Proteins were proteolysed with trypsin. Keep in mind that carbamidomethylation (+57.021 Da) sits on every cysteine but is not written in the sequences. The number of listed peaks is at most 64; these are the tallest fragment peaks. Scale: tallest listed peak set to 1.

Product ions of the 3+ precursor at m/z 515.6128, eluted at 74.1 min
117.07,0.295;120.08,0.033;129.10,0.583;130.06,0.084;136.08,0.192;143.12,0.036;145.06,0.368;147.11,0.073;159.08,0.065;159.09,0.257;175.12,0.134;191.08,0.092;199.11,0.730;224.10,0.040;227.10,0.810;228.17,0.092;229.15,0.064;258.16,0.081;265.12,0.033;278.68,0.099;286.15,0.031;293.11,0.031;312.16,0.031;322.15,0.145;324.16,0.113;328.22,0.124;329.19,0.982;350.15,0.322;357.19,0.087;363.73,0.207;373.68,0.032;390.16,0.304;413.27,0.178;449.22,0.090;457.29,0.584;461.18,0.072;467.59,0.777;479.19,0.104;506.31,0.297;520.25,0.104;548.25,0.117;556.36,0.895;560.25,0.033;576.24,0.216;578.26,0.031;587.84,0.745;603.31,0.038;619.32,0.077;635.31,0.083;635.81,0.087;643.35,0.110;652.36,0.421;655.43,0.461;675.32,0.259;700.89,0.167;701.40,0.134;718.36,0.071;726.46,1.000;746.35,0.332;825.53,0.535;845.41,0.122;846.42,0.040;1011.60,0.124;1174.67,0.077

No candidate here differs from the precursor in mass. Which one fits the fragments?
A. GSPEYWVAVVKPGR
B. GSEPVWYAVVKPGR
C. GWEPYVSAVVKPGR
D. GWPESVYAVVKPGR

A = GSPEYWVAVVKPGR. The b and y ion matches total 19 for A, 14 for B, 10 for C and 10 for D.

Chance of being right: 0.99
Fragment matches: 117.07 = a2; 136.08 = imm Y; 145.06 = b2; 159.09 = imm W; 175.12 = y1; 199.11 = int. PE-CO; 224.10 = b3-H2O; 227.10 = int. PE; 228.17 = int. VK; 229.15 = y4++; 265.12 = int. EY-CO; 278.68 = y5++; 293.11 = int. EY; 312.16 = y3-NH3; 322.15 = int. YW-CO; 328.22 = y6++; 329.19 = y3; 350.15 = int. YW; 357.19 = int. WVA; 363.73 = y7++; 390.16 = int. PEY; 413.27 = y8++; 449.22 = int. YWV; 457.29 = y4; 461.18 = int. EYW-H2O; 467.59 = y12+++; 479.19 = int. EYW; 506.31 = y9++; 520.25 = int. YWVA; 556.36 = y5; 576.24 = int. PEYW; 578.26 = int. EYWV; 587.84 = y10++; 643.35 = y11-H2O++; 652.36 = y11++; 655.43 = y6; 675.32 = int. PEYWV; 700.89 = y12++; 726.46 = y7; 746.35 = int. PEYWVA; 825.53 = y8; 1011.60 = y9; 1174.67 = y10